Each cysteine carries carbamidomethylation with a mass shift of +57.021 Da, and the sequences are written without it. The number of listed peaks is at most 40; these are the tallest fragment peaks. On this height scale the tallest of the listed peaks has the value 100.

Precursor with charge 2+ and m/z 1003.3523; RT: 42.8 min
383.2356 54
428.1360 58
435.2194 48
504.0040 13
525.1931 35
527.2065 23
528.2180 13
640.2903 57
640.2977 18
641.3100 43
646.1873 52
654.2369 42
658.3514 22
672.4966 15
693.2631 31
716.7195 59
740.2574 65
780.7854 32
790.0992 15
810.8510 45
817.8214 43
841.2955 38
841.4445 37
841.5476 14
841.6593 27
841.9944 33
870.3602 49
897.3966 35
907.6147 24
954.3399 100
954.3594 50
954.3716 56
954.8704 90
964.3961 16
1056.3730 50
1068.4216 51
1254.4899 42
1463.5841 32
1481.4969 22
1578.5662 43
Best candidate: HEEEEWT[+79.9663]DDDLVES[+79.9663]L (secure)
Modifications: phosphorylation on T7 and phosphorylation on S14 | Elemental formula: C78H114N18O40P2 | Calculated mass: 2004.6915 Da | Bonds covered: 6 of 14 | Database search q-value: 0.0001 | Organism: Homo sapiens | Order not fixed by the main ion series: H1-E4, W6-D8, E13-L15
Ion assignments:
383.2356 54 ?
428.1360 58 y3
435.2194 48 ?
504.0040 13 ?
525.1931 35 b4
527.2065 23 y4
528.2180 13 ?
640.2903 57 ?
640.2977 18 y5
641.3100 43 ?
646.1873 52 ?
654.2369 42 b5
658.3514 22 ?
672.4966 15 ?
693.2631 31 ?
716.7195 59 ?
740.2574 65 b11 2+
780.7854 32 b12-H2O 2+
790.0992 15 ?
810.8510 45 ?
817.8214 43 ?
841.2955 38 ?
841.4445 37 ?
841.5476 14 ?
841.6593 27 ?
841.9944 33 ?
870.3602 49 y7
897.3966 35 ?
907.6147 24 ?
954.3399 100 ?
954.3594 50 precursor-H3PO4 2+
954.3716 56 ?
954.8704 90 ?
964.3961 16 ?
1056.3730 50 ?
1068.4216 51 y9-H3PO4
1254.4899 42 y10-H3PO4
1463.5841 32 ?
1481.4969 22 y11
1578.5662 43 b12

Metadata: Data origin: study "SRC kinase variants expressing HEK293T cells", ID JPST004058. The specimen is from Homo sapiens. Experimental condition: strain: HEK293T; material: cell lysate; extract: TiO2 phosphopeptide enrichment; genotype: GFP only (control). Digested with trypsin.